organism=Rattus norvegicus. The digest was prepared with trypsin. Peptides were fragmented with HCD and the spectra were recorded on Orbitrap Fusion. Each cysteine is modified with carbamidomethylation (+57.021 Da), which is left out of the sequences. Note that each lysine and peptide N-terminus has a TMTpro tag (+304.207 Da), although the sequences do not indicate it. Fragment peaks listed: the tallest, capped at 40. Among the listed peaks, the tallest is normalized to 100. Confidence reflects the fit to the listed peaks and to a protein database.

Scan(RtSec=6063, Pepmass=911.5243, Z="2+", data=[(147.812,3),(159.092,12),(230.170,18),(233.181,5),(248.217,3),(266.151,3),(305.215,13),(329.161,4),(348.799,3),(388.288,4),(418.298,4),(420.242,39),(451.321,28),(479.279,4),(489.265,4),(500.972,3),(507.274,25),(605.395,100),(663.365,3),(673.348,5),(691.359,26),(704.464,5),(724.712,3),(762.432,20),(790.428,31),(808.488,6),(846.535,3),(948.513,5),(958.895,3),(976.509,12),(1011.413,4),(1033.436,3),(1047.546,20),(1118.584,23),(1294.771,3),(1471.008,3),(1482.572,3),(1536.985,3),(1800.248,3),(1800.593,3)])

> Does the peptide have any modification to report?
No, none.

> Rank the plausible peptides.
1) DSPSVWAAVPGK - 99%

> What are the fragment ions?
{"159.09": "Imm-W", "305.22": "whole tag", "329.16": "int. WAA", "420.24": "b1", "451.32": "y1", "479.28": "a2", "489.27": "b2-H2O", "507.27": "b2", "605.40": "y3", "663.37": "a4", "673.35": "b4-H2O", "691.36": "b4", "704.46": "y4", "762.43": "a5", "790.43": "b5", "846.54": "y6", "948.51": "a6", "976.51": "b6", "1047.55": "b7", "1118.58": "b8"}